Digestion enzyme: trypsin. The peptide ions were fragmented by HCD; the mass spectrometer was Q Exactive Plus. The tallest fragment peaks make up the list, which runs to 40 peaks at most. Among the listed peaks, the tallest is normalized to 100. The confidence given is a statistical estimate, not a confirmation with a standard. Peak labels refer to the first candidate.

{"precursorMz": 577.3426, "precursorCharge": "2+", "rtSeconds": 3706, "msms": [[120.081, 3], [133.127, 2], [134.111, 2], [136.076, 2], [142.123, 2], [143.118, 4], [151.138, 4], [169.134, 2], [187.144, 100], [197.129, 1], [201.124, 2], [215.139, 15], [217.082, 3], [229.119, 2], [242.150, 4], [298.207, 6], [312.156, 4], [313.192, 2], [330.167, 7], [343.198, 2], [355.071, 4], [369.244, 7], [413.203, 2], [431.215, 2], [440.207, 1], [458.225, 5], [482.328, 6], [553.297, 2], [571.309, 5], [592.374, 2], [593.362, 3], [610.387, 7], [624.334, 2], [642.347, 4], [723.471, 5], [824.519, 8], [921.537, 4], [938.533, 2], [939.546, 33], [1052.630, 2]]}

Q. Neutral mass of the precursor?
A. Neutral mass = 2 × (m/z − 1.00728) = 1152.671 Da.

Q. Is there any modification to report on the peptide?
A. Yes. What should be reported: a SILAC label on K10.

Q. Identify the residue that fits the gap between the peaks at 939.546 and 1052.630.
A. Observed difference: 113.084. Matching residue: leucine or isoleucine (L/I). Residue mass: 113.084.

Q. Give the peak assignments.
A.
ion	m/z
y1 +K[Label:2H(4)]	151.138
y2 +F	298.207
y3 +A	369.244
y4 +L	482.328
y5 +Q	610.387
y6 +I	723.471
y7 +T	824.519
y8 +D	939.546
y9 +L	1052.630
b2 +TL	215.139
b3 +D	330.167
b4 +T	431.215
y1-H2O	133.127
y1-NH3	134.111
y5-NH3	593.362
y8-H2O	921.537
b2-H2O	197.129
b3-H2O	312.156
b4-H2O	413.203
a2	187.144
int. LD-CO	201.124
int. DT	217.082
int. LD	229.119
int. IQ	242.150
int. TIQ	343.198
int. DTIQ	458.225
imm. F	120.081

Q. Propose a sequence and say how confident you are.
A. TLDTIQLAFK[Label:2H(4)]
Probability correct: 0.99